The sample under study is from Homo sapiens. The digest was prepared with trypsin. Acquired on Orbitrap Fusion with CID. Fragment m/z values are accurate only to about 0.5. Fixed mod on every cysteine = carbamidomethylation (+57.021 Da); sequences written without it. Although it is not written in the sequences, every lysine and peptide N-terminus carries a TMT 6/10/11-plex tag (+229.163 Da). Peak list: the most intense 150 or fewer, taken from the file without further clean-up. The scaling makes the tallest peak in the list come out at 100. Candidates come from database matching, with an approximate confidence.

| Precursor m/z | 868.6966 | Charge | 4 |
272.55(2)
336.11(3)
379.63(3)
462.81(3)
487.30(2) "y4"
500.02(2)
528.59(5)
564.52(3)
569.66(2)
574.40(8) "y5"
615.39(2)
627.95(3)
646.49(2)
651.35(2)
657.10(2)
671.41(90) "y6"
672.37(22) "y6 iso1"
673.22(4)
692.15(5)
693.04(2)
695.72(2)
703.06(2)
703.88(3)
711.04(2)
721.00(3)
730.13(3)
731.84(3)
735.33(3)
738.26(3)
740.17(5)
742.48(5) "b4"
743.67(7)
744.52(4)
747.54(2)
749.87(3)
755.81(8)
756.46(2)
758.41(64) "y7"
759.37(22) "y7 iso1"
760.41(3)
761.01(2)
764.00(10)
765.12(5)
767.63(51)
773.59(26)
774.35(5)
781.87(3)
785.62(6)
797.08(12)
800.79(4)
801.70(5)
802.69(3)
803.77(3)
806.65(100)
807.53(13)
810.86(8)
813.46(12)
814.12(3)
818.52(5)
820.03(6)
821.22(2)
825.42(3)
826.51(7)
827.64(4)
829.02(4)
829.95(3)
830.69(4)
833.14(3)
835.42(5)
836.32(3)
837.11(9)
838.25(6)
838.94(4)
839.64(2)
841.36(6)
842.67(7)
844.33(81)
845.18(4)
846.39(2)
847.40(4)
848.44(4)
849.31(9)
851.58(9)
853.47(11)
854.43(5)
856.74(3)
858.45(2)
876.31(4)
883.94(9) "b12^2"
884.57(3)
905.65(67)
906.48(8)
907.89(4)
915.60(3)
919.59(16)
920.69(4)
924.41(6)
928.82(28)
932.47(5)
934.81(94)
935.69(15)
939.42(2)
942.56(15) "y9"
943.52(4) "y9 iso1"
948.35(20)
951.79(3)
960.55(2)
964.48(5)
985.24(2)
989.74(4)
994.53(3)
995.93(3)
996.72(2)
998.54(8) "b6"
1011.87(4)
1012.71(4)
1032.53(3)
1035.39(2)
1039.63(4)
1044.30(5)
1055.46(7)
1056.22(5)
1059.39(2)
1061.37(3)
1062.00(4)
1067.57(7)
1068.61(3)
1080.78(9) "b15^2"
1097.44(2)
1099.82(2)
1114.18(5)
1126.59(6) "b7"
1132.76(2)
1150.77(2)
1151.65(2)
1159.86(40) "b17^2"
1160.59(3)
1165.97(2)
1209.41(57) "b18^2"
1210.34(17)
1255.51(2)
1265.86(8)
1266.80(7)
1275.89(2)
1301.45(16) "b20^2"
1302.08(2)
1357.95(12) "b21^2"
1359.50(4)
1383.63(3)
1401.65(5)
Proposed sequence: QQQQQQQQQQQQQQHSAVLALSPSQSPR
How sure: 90%
Next best: none
Modifications: only the fixed ones; Formula: C140[13C]4H236N49[15N]O50; Explained intensity: 28%; Backbone bonds with an ion: 13 of 27; Organism: Homo sapiens; Precursor neutral mass: 3470.757 Da